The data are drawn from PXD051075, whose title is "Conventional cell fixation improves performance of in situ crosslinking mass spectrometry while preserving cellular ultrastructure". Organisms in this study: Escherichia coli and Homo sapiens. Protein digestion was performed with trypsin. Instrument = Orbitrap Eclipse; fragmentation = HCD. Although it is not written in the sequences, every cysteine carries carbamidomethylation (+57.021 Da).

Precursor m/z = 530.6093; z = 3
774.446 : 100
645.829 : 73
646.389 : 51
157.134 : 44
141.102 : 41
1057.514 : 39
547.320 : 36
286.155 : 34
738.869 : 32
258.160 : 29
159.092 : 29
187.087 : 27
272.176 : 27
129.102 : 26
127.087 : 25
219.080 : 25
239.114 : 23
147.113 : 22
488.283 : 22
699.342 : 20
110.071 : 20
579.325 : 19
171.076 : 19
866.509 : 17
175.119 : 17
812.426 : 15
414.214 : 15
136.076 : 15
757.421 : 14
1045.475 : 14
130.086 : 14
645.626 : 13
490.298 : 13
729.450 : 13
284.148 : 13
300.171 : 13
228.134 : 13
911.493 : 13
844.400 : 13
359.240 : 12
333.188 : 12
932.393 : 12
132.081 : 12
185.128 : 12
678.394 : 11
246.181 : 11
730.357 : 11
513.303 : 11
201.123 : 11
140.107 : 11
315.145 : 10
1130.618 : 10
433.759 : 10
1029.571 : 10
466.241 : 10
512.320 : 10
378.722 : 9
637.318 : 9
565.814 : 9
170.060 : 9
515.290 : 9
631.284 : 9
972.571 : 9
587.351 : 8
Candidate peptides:
1) LWCTYHEK(+56.03)GLVK, 0.85
2) anything else, 0.15
Modifications: propionylation on K8; Elemental formula: C74H112N18O19S; Share of listed intensity explained: 30%; Bonds covered: 8 of 11; Organism: Homo sapiens
Fragment annotation:
mz,ion
110.071,imm. H
129.102,y1-H2O
130.086,y1-NH3
136.076,imm. Y
147.113,y1
159.092,imm. W
246.181,y2
272.176,a2
300.171,b2
433.759,y7^2
515.290,y8^2
565.814,y9^2
637.318,y10-NH3^2
645.829,y10^2
729.450,y6
730.357,y11-NH3^2
738.869,y11^2
866.509,y7
1029.571,y8
1130.618,y9